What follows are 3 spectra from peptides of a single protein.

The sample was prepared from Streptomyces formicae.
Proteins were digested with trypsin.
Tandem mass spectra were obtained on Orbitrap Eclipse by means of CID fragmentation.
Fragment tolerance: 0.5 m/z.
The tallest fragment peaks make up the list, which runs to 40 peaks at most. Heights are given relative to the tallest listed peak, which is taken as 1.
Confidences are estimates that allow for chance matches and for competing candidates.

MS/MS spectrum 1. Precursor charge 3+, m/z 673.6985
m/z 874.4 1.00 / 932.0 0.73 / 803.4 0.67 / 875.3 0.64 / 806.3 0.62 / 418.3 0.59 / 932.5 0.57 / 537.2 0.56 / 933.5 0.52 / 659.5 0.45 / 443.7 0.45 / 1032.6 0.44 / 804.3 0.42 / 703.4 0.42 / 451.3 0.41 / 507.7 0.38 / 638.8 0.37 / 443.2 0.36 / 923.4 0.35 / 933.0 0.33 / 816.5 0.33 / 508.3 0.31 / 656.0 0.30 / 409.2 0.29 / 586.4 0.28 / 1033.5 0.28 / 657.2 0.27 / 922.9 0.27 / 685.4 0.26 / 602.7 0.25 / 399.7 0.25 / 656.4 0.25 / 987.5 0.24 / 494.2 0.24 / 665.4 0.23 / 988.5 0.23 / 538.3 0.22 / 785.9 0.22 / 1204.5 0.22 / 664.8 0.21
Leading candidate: [+304.2071]-LPTSLSELAEHQYAR
Confidence: 0.99
Fragment annotation:
m/z 874.4 1.00 (y7) / 932.0 0.73 (?) / 803.4 0.67 (y6) / 875.3 0.64 (y7 iso1) / 806.3 0.62 (b12++) / 418.3 0.59 (b1) / 932.5 0.57 (?) / 537.2 0.56 (y4) / 933.5 0.52 (?) / 659.5 0.45 (?) / 443.7 0.45 (?) / 1032.6 0.44 (b7) / 804.3 0.42 (y6 iso1) / 703.4 0.42 (b4) / 451.3 0.41 (?) / 507.7 0.38 (?) / 638.8 0.37 (?) / 443.2 0.36 (?) / 923.4 0.35 (b14++) / 933.0 0.33 (?) / 816.5 0.33 (b5) / 508.3 0.31 (?) / 656.0 0.30 (?) / 409.2 0.29 (y3) / 586.4 0.28 (?) / 1033.5 0.28 (b7 iso1) / 657.2 0.27 (y5-NH3) / 922.9 0.27 (?) / 685.4 0.26 (b4-H2O) / 602.7 0.25 (y10++) / 399.7 0.25 (?) / 656.4 0.25 (?) / 987.5 0.24 (y8) / 494.2 0.24 (y8++) / 665.4 0.23 (?) / 988.5 0.23 (?) / 538.3 0.22 (y4 iso1) / 785.9 0.22 (?) / 1204.5 0.22 (?) / 664.8 0.21 (?)

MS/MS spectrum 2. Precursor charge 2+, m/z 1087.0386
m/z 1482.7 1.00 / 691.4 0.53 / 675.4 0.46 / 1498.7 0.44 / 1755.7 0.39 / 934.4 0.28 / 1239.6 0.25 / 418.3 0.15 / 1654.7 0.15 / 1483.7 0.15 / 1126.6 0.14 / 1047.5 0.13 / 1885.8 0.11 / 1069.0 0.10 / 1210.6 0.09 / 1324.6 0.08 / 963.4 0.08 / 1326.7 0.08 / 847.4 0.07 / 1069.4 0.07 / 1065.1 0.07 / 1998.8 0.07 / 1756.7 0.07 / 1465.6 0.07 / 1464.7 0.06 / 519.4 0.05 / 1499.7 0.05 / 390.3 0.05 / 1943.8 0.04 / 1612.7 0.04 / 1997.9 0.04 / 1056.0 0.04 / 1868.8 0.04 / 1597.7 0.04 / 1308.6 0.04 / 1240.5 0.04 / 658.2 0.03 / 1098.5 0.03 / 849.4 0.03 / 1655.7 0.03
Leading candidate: [+304.2071]-ITGDGTNYISGDNSGEIR
Confidence: 0.99
Fragment annotation:
m/z 1482.7 1.00 (y14) / 691.4 0.53 (b4) / 675.4 0.46 (y6) / 1498.7 0.44 (b12) / 1755.7 0.39 (y17) / 934.4 0.28 (y9) / 1239.6 0.25 (b9) / 418.3 0.15 (b1) / 1654.7 0.15 (y16) / 1483.7 0.15 (y14 iso1) / 1126.6 0.14 (b8) / 1047.5 0.13 (y10) / 1885.8 0.11 (b16) / 1069.0 0.10 (?) / 1210.6 0.09 (y11) / 1324.6 0.08 (y12) / 963.4 0.08 (b7) / 1326.7 0.08 (b10) / 847.4 0.07 (y8) / 1069.4 0.07 (?) / 1065.1 0.07 (?) / 1998.8 0.07 (b17) / 1756.7 0.07 (?) / 1465.6 0.07 (y14-NH3) / 1464.7 0.06 (y14-H2O) / 519.4 0.05 (b2) / 1499.7 0.05 (b12 iso1) / 390.3 0.05 (a1) / 1943.8 0.04 (?) / 1612.7 0.04 (b13) / 1997.9 0.04 (?) / 1056.0 0.04 (?) / 1868.8 0.04 (b16-NH3) / 1597.7 0.04 (y15) / 1308.6 0.04 (b10-H2O) / 1240.5 0.04 (b9 iso1) / 658.2 0.03 (y6-NH3) / 1098.5 0.03 (a8) / 849.4 0.03 (b6) / 1655.7 0.03 (y16 iso1)

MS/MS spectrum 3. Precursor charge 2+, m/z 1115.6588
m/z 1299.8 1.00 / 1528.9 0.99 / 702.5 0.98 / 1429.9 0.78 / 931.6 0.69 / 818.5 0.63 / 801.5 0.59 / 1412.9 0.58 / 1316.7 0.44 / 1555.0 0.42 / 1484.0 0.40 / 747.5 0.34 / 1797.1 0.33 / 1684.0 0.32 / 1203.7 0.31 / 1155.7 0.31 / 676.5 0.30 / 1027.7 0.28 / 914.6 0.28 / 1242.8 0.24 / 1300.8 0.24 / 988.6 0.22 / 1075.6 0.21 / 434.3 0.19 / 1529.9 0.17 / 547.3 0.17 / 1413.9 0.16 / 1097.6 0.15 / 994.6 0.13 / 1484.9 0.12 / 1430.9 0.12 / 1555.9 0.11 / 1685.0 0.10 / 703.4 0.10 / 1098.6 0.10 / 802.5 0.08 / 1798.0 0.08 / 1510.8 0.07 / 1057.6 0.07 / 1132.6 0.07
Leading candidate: [+304.2071]-EIEAALGSGALIVPLFIGR
Confidence: 0.99
Fragment annotation:
m/z 1299.8 1.00 (y13) / 1528.9 0.99 (b13) / 702.5 0.98 (y6) / 1429.9 0.78 (b12) / 931.6 0.69 (b6) / 818.5 0.63 (b5) / 801.5 0.59 (y7) / 1412.9 0.58 (y14) / 1316.7 0.44 (b11) / 1555.0 0.42 (y16) / 1484.0 0.40 (y15) / 747.5 0.34 (b4) / 1797.1 0.33 (y18) / 1684.0 0.32 (y17) / 1203.7 0.31 (b10) / 1155.7 0.31 (y11) / 676.5 0.30 (b3) / 1027.7 0.28 (y9) / 914.6 0.28 (y8) / 1242.8 0.24 (y12) / 1300.8 0.24 (y13 iso1) / 988.6 0.22 (b7) / 1075.6 0.21 (b8) / 434.3 0.19 (b1) / 1529.9 0.17 (b13 iso1) / 547.3 0.17 (b2) / 1413.9 0.16 (y14 iso1) / 1097.6 0.15 (?) / 994.6 0.13 (?) / 1484.9 0.12 (y15 iso1) / 1430.9 0.12 (b12 iso1) / 1555.9 0.11 (y16 iso1) / 1685.0 0.10 (y17 iso1) / 703.4 0.10 (y6 iso1) / 1098.6 0.10 (?) / 802.5 0.08 (y7 iso1) / 1798.0 0.08 (y18 iso1) / 1510.8 0.07 (b13-H2O) / 1057.6 0.07 (b8-H2O) / 1132.6 0.07 (b9)

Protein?
TIR domain-containing protein (KY5_1256, A0A291Q477).

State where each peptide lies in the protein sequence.
EIEAALGSGALIVPLFIGR (92-110), LPTSLSELAEHQYAR (120-134), ITGDGTNYISGDNSGEIR (219-236).

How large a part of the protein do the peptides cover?
21%, that is 52 of 250 residues.